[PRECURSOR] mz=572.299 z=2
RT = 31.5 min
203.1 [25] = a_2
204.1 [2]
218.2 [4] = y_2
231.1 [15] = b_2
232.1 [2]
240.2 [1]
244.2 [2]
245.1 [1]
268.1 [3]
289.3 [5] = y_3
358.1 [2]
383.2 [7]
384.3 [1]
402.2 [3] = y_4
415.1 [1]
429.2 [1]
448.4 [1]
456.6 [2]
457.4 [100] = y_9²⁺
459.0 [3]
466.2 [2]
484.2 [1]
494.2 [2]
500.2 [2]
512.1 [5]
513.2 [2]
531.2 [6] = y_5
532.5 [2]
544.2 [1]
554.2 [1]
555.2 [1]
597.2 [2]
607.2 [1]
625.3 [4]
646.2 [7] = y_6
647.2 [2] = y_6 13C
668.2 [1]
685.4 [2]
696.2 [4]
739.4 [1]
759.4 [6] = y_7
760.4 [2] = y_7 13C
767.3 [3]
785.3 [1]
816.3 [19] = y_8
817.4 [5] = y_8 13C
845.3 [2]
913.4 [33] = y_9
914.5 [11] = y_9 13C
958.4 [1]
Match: TEPGLDEIAAK
Confidence: 0.99
Theoretical neutral mass: 1142.5819 Da
Intensity explained: 77%
Bond coverage: 8 of 10
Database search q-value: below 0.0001
Source protein: Bifunctional homocysteine S-methyltransferase/5,10-methylenetetrahydrofolate reductase (yitJ, O06745)
Neutral mass: 1142.583 Da

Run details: Sample from Bacillus subtilis subsp. subtilis NCIB 3610 = ATCC 6051 = DSM 10. Experimental condition: strain: NCIB 3610; material: pellicle biofilm cells; time: 32 h. Enzymatic digestion was performed using trypsin. The peptide ions were fragmented by HCD. Fragments were measured at unit resolution, so match them within 0.5 m/z.